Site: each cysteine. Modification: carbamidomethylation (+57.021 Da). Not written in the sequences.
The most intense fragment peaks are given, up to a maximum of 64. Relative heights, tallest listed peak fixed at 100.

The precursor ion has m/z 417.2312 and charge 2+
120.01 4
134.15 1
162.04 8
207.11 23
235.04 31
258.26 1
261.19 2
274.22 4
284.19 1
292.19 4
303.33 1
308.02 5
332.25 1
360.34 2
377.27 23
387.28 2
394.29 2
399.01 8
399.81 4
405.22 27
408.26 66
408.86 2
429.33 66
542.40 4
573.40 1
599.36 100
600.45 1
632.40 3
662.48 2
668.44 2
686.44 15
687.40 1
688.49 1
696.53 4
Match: FSGLPANK
Confidence in the match: firm, 99%
Elemental formula: C38H60N10O11 | Calculated mass: 832.4443 Da | Cleavages seen: 6 of 7 | Protein: Malate dehydrogenase (mdh, B5ZSS0) | Measured neutral mass: 832.448 Da
What each peak is:
120.01 4 none
134.15 1 none
162.04 8 none
207.11 23 a2
235.04 31 b2
258.26 1 none
261.19 2 y2
274.22 4 b3-H2O
284.19 1 none
292.19 4 b3
303.33 1 none
308.02 5 none
332.25 1 y3
360.34 2 none
377.27 23 a4
387.28 2 b4-H2O
394.29 2 none
399.01 8 none
399.81 4 none
405.22 27 b4
408.26 66 precursor-H2O 2+
408.86 2 none
429.33 66 y4
542.40 4 y5
573.40 1 none
599.36 100 y6
600.45 1 y6 isotope
632.40 3 none
662.48 2 none
668.44 2 none
686.44 15 y7
687.40 1 none
688.49 1 none
696.53 4 none

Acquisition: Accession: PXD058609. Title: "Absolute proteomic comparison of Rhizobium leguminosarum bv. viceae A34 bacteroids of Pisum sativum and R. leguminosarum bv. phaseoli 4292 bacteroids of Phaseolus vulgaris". Conditions of this sample: material: root nodule bacteroids. Proteolysis was carried out with trypsin. Acquisition: CID on LTQ Orbitrap. Low-resolution MS/MS; allow 0.5 m/z on fragment masses.